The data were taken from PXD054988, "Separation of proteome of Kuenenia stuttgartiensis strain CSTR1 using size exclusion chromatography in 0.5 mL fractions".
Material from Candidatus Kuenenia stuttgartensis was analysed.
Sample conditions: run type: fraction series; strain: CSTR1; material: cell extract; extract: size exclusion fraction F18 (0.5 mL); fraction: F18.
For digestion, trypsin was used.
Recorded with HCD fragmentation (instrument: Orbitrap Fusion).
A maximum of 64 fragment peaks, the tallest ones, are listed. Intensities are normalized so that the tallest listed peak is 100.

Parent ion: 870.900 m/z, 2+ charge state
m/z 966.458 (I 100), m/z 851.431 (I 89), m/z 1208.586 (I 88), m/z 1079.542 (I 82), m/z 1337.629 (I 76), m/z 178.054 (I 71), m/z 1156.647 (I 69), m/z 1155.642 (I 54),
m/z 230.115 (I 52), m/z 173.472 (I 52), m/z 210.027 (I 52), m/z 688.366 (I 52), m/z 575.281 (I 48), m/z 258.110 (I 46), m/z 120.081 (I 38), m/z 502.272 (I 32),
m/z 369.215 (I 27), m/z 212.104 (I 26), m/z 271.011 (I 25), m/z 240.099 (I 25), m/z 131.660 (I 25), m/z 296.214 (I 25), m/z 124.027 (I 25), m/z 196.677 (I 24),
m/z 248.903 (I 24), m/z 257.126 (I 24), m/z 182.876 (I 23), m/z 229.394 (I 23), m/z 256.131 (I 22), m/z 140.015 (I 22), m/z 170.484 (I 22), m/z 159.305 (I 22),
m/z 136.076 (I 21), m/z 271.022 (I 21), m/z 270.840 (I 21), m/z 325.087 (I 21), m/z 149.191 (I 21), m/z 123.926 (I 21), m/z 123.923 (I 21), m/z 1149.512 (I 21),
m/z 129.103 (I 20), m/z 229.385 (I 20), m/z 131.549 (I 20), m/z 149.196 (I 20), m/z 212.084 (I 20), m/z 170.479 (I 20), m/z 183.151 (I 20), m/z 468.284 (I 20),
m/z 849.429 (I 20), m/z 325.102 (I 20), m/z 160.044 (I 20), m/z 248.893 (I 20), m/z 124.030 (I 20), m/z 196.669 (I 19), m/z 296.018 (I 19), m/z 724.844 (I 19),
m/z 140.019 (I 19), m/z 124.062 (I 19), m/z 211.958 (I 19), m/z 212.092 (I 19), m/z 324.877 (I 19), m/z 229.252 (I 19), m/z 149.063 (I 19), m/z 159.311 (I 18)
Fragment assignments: 575.281 [y5], 688.366 [y6], 851.431 [y7], 966.458 [y8], 1079.542 [y9], 1208.586 [y10], 1337.629 [y11], 258.110 [b3-H2O], 136.076 [immonium Y]
Top candidate: SSTQEELDYLRDDLG
Estimated probability: 99%
Backbone bonds with an ion: 7 of 14 | Neutral mass: 1739.785 Da | Termini: one end was not made by the enzyme | Order not shown by the fragments: S1-Q4, R11-G15